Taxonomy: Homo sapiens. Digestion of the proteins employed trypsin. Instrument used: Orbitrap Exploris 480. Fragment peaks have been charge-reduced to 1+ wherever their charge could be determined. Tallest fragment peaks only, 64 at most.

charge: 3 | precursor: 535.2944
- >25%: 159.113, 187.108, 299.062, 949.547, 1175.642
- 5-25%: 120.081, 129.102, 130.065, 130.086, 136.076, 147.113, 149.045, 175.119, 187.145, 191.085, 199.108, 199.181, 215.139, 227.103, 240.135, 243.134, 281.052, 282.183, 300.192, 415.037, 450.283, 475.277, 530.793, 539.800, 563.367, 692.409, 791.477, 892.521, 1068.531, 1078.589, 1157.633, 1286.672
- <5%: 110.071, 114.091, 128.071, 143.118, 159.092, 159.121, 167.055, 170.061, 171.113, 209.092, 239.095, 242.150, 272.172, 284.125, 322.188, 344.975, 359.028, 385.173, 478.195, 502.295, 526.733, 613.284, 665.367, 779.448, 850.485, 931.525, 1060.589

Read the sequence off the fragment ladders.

Given a precursor m/z of 535.2944 and a charge of 3+, the neutral mass equals 1602.861 Da.

y series from the C-terminal end, starting value H2O + H+ (19.018):
y1 175.119: +156.101 = R
y2 322.188: +147.069 = F
y3 450.283: +128.095 = K
y4 563.367: +113.084 = L/I
y5 692.409: +129.042 = E
y6 791.477: +99.068 = V
y7 892.521: +101.044 = T
y8 949.547: +57.026 = G
y9 1078.589: +129.042 = E
y10 1175.642: +97.053 = P
Delta (MH+ - last y): 428.23 = unidentified residues

b ladder as read from the N-terminus, with a proton (1.007) as the base:
b2 187.108: +186.101 = a gap (could be S + V, in either order)
b3 300.192: +113.084 = L/I

From b 300.192, y 1175.642 and the neutral mass: 129.04 = E

Result: (186.101 Da)LEPEGTVELKFR, incomplete where a mass is shown. Any L could be I.

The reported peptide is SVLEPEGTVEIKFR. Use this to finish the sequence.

The gap of 186.101 is SV, calculated 186.100.
Calculated mass 1602.862 Da; observed 1602.861 Da.

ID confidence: almost certain
Peak labels:
1175.642: y10
159.113: a2
949.547: y8
187.108: b2
692.409: y5
1078.589: y9
1286.672: y11-H2O
215.139: int(LE-CO)
791.477: y6
199.108: int(EP-CO)
563.367: y4
1157.633: y10-H2O
243.134: int(LE)
227.103: int(EP)
175.119: y1
120.081: imm. F
450.283: y3
300.192: b3
892.521: y7
539.800: y9++
475.277: y8++
530.793: y9-H2O++
385.173: int(PEGT)
322.188: y2
284.125: int(PEG)
209.092: int(EP-H2O)
613.284: int(PEGTVE)